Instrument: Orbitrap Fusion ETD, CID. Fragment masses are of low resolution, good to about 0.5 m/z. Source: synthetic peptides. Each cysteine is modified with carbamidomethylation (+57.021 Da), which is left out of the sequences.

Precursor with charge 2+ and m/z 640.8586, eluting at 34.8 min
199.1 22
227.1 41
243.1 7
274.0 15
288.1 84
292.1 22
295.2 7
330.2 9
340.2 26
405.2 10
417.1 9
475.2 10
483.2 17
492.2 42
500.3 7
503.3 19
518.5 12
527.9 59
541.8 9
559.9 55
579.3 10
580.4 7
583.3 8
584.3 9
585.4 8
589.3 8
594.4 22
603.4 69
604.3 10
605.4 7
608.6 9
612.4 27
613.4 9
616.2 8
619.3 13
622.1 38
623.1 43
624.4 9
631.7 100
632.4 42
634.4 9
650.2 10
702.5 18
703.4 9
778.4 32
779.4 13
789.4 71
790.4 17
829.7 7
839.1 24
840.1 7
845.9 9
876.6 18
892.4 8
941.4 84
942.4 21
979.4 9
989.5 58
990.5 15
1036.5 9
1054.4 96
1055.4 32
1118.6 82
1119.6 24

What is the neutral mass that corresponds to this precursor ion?
1279.703 Da = 2 × (m/z − 1.00728).

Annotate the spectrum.
292.1 (y3); 405.2 (y4); 492.2 (y5); 579.3 (y6); 650.2 (y7); 778.4 (y8); 941.4 (y9); 1054.4 (y10); 527.9 (y10^2+); 584.3 (y11^2+); 227.1 (b2); 340.2 (b3); 503.3 (b4); 702.5 (b6); 789.4 (b7); 876.6 (b8); 989.5 (b9); 1118.6 (b10); 559.9 (b10^2+); 274.0 (y3-H2O); 199.1 (a2); 475.2 (a4); 603.4 (a5 or b11^2+); 631.7 (prec-H2O^2+); 703.4 (b6 isotope); 779.4 (y8 isotope); 790.4 (b7 isotope); 942.4 (y9 isotope); 990.5 (b9 isotope); 1055.4 (y10 isotope); 1119.6 (b10 isotope)

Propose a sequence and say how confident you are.
LLIYKASSLESG (firm, 99%)

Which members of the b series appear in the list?
b2, b3, b4, b6, b7, b8, b9 and b10.

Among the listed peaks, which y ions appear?
y3, y4, y5, y6, y7, y8, y9, y10 and y11.

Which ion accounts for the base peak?
m/z 631.7 is assigned as prec-H2O^2+, that is, the whole peptide after loss of water.